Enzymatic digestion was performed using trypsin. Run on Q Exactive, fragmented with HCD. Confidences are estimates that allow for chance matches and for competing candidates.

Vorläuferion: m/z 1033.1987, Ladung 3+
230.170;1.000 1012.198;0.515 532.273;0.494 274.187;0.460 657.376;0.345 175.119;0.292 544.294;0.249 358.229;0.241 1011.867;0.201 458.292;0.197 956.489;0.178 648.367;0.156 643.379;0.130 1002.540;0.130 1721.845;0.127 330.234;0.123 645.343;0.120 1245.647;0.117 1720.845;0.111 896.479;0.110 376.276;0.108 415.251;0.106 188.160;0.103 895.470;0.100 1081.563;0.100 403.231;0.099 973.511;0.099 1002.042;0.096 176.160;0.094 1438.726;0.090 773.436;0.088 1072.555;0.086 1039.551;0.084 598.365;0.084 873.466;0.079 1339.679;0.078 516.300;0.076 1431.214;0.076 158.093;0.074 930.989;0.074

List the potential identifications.
[+229.1629]-QGETM[+15.9949]VEK[+229.1629]PYSEATAQLIDEEVR
ID confidence: confident, 99%

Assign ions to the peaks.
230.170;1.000 [cleaved tag] 1012.198;0.515 [precursor-64^3 13C] 532.273;0.494 [y4] 274.187;0.460 [y2] 657.376;0.345 [unassigned] 175.119;0.292 [y1] 544.294;0.249 [b3] 358.229;0.241 [b1] 1011.867;0.201 [precursor-64^3] 458.292;0.197 [unassigned] 956.489;0.178 [b7-64] 648.367;0.156 [unassigned] 643.379;0.130 [unassigned] 1002.540;0.130 [unassigned] 1721.845;0.127 [y15 13C] 330.234;0.123 [a1] 645.343;0.120 [b4] 1245.647;0.117 [unassigned] 1720.845;0.111 [y15] 896.479;0.110 [unassigned] 376.276;0.108 [unassigned] 415.251;0.106 [b2] 188.160;0.103 [unassigned] 895.470;0.100 [unassigned] 1081.563;0.100 [unassigned] 403.231;0.099 [y3] 973.511;0.099 [unassigned] 1002.042;0.096 [unassigned] 176.160;0.094 [unassigned] 1438.726;0.090 [unassigned] 773.436;0.088 [unassigned] 1072.555;0.086 [y9] 1039.551;0.084 [y16^2] 598.365;0.084 [unassigned] 873.466;0.079 [y7] 1339.679;0.078 [b20-17^2] 516.300;0.076 [a3] 1431.214;0.076 [unassigned] 158.093;0.074 [y1-17] 930.989;0.074 [unassigned]

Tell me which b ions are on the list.
b1, b2, b3 and b4.

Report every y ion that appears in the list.
y1, y2, y3, y4, y7, y9, y15 and y16.